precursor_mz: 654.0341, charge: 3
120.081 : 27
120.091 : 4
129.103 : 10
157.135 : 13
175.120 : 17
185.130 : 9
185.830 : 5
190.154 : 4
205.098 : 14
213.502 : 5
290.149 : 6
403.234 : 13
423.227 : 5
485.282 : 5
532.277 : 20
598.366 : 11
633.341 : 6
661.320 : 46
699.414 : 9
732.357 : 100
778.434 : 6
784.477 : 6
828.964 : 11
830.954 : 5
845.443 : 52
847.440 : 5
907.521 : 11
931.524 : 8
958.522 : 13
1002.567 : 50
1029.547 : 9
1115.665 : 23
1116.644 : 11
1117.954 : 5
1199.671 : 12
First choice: FGVTLDKGLAILAEELDR [very high, 99%]
Explained intensity: 80%
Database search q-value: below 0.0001
Measured neutral mass: 1959.080 Da
Stretches of unproven order: F1-G2, L5-K7, G8-L9
Peak identities:
175.120	y1
290.149	y2
403.234	y3
532.277	y4
661.320	y5
732.357	y6
845.443	y7
423.227	y7++
958.522	y8
1199.671	y11
778.434	y14++
828.964	y15++
205.098	b2
931.524	b9
1002.567	b10
1115.665	b11
157.135	internal LA-CO
185.130	internal LA
120.081	F immonium

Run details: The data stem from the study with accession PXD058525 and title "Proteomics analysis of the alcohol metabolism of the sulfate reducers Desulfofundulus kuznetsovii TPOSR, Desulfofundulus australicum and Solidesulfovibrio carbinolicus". Sample conditions: material: cells; genotype: wild type; treatment: electron donor: methanol; dose: 20 mM; medium: sulfate basal medium with cobalt and vitamin B12; time: mid-exponential phase. The protease used was trypsin. Mass spectrometer: Orbitrap Exploris 480. Fragmentation method: HCD.